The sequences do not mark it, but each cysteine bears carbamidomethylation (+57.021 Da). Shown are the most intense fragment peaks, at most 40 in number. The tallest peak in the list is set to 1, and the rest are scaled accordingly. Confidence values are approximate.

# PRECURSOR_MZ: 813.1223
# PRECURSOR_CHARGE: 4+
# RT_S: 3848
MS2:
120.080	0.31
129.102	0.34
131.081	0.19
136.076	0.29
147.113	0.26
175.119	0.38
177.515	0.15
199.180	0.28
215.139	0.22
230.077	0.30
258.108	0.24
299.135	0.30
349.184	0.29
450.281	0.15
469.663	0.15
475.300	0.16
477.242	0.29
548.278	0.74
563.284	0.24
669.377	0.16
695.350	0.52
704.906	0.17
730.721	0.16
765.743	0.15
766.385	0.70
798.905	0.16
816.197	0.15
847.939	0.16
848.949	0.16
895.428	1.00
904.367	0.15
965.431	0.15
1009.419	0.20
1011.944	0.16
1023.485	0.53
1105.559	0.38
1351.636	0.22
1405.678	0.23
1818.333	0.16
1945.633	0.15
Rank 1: SASACSTPTHTPQDSLTGVGGDVQEAFAQSSR
Confidence: 90%
Modifications: only the fixed ones | Chemical formula: C132H209N41O53S | Theoretical neutral mass: 3248.4640 Da | Error: -1.2 ppm | Taxon: Homo sapiens | Measured neutral mass: 3248.460 Da | Order not fixed by the main ion series: S1-V19, G20-V23
Fragment ions: {"120.080": "immonium F", "131.081": "a2", "175.119": "y1", "215.139": "internal LT", "230.077": "internal GGD", "258.108": "internal QE", "299.135": "b4-18", "349.184": "y3", "477.242": "y4", "548.278": "y5", "695.350": "y6", "766.385": "y7", "895.428": "y8", "1023.485": "y9", "1351.636": "y13"}

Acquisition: The sample is from Homo sapiens. The sample: clinical group: histologically normal; time: adult; material: colon; extract: basic reversed-phase peptide fractionation; method: basic reversed-phase fractionation, LTQ Orbitrap Elite; fraction: 08. Enzymatic digestion was performed using trypsin. The fragments were produced by HCD.